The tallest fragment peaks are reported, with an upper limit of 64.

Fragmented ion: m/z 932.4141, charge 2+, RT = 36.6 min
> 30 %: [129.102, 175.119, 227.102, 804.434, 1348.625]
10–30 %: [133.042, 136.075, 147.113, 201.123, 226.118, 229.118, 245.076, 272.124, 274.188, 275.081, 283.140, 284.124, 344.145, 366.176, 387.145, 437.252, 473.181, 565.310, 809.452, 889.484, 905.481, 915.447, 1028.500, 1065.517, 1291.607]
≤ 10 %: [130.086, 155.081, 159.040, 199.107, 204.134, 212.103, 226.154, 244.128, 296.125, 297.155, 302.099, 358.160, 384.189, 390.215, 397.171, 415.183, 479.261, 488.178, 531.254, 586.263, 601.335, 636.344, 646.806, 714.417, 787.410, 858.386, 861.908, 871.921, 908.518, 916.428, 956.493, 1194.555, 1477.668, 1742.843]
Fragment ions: Imm-C(cam) at 133.04 | Imm-Y at 136.08 | internal-GP at 155.08 | b1 at 159.04 | y1 at 175.12 | internal-TP at 199.11 | internal-LD-CO at 201.12 | internal-PE at 227.10 | internal-LD at 229.12 | a2 at 244.13 | internal-DE at 245.08 | b2 at 272.12 | y2 at 274.19 | internal-EGP at 284.12 | internal-DEG at 302.10 | internal-LDE at 358.16 | b3 at 387.15 | internal-LDEG at 415.18 | y3 at 437.25 | internal-PEC[+57.0215]T at 488.18 | internal-PAAQY at 531.25 | y4 at 565.31 | y5 at 636.34 | y7-NH3 at 787.41 | y7 at 804.43 | y8 at 905.48 | y9 at 1065.52 | y10 at 1194.56 | y11 at 1291.61 | y12 at 1348.63 | y13 at 1477.67
Possible identities:
1. [+43.0058]-DLDEGPEC[+57.0215]TPAAQYVR: very high
Modified residues: carbamylation on the N-terminus and carbamidomethylation on C8
Chemical formula: C77H118N22O30S
Calculated mass: 1862.8105 Da
Mass error: +1.7 ppm
Intensity explained: 62%
Protein: Desmocollin-3 (DSC3, Q14574)
Stretches of unproven order: P10-A11

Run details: Sampled organism(s): Homo sapiens. Sample conditions: material: lung tissue; clinical group: lung squamous cell carcinoma tumor; method: label-free LC-MS/MS, Q Exactive, basic reversed-phase fractionation; fraction: bRPLC fraction 12. Digested with trypsin. Fragmentation | HCD.